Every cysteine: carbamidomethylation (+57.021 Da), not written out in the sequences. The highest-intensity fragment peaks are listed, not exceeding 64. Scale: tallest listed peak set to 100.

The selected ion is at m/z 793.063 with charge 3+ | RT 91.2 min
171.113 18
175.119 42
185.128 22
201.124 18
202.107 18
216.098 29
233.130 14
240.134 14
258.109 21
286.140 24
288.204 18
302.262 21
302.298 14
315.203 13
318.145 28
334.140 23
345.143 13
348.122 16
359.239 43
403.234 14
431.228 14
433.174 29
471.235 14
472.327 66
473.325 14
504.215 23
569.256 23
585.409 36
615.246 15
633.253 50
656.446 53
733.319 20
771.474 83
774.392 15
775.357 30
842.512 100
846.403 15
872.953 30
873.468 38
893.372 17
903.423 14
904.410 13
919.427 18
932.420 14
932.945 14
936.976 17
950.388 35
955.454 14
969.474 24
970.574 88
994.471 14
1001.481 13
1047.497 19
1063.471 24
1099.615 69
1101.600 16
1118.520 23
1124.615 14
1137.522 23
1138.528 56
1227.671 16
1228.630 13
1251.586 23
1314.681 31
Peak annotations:
- y1 +R, 175.119
- y2 +L, 288.204
- y3 +A, 359.239
- y4 +L, 472.327
- y5 +I, 585.409
- y6 +A, 656.446
- y7 +D, 771.474
- y8 +A, 842.512
- y9 +Q, 970.574
- y10 +E, 1099.615
- y11 +Q, 1227.671
- y12 +S, 1314.681
- y16 2+, 872.953
- b3 +DGL, 286.140
- b4 +M(ox), 433.174
- b5 +A, 504.215
- b6 +E, 633.253
- b8 +PY, 893.372
- b9 +G, 950.388
- b10 +L, 1063.471
- b6-CH4SO, 569.256
- b6-H2O, 615.246
- internal-GL, 171.113
- internal-AI, 185.128
- internal-LS, 201.124
- internal-SQ, 216.098
- internal-QE, 258.109
- internal-PYG, 318.145
- internal-SQE, 345.143
- internal-M(ox)AE, 348.122
- internal-PYGL, 431.228
Sequence: DGLM(ox)AEPYGLSQEQADAILALR
Probability: 0.99
Formula: C102H165N27O36S
Matched intensity: 64%
Taxon: Ectocarpus siliculosus
Precursor neutral mass: 2376.167 Da
Order not shown by the fragments: D1-L3, P7-Y8

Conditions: This sample is of Ectocarpus siliculosus origin. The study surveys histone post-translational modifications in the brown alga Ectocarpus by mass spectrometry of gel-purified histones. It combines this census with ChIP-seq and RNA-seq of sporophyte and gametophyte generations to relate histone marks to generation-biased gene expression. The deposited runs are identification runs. Recorded for this sample: strain: Ec32; material: histones from isolated nuclei; extract: acid-extracted histones, SDS-PAGE gel band, protease digest. Protease used: trypsin. Instrument: Q Exactive HF-X (fragmentation by HCD).